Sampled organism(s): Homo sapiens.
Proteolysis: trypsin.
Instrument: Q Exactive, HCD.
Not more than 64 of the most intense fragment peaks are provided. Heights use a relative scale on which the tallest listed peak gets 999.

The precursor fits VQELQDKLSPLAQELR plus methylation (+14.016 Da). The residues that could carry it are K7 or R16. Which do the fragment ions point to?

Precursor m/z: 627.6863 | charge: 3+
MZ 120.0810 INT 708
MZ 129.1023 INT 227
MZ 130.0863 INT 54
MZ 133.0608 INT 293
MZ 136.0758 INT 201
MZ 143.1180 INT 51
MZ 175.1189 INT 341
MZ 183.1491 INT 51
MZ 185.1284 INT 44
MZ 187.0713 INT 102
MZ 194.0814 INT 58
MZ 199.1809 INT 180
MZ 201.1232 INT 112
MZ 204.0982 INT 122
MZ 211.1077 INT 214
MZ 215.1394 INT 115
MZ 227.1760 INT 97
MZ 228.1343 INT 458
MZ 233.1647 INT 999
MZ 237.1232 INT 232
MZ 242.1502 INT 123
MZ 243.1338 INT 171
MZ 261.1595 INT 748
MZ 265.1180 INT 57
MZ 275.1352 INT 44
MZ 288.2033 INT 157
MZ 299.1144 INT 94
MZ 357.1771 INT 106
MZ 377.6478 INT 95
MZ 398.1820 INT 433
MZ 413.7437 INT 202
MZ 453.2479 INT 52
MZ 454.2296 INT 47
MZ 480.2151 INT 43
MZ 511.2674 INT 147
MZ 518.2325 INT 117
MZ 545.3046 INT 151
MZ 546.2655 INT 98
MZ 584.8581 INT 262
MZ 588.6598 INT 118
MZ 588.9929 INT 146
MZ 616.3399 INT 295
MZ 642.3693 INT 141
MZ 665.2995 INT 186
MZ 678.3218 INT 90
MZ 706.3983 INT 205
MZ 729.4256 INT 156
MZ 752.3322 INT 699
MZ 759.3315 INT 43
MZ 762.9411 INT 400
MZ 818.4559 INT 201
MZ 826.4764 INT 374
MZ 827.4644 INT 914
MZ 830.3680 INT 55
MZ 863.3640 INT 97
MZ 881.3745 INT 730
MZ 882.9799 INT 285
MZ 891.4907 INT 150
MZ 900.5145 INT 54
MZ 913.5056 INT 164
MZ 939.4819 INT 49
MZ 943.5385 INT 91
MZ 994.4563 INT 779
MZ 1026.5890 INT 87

So it is K7: VQELQDK[Methyl]LSPLAQELR. When tested against y1 at 175.1189, y5 at 616.3399 and y7 at 826.4764, the placement at K7 holds and the placement at R16 does not.

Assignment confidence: 0.85
Other candidates: VQELQD[Methyl]KLSPLAQELR - 0.05
Peak annotations for the leading candidate: y1 = 175.1189, b2-NH3 = 211.1077, b2 = 228.1343, y2 = 288.2033, b3 = 357.1771, y7^2+ = 413.7437, y4 = 545.3046, y10^2+ = 584.8581, y5 = 616.3399, y11^2+ = 642.3693, y12^2+ = 706.3983, y6 = 729.4256, y13^2+ = 762.9411, y14-H2O^2+ = 818.4559, y7 = 826.4764, y14^2+ = 827.4644, y15-NH3^2+ = 882.9799, y15^2+ = 891.4907, y8 = 913.5056, y9 = 1026.5890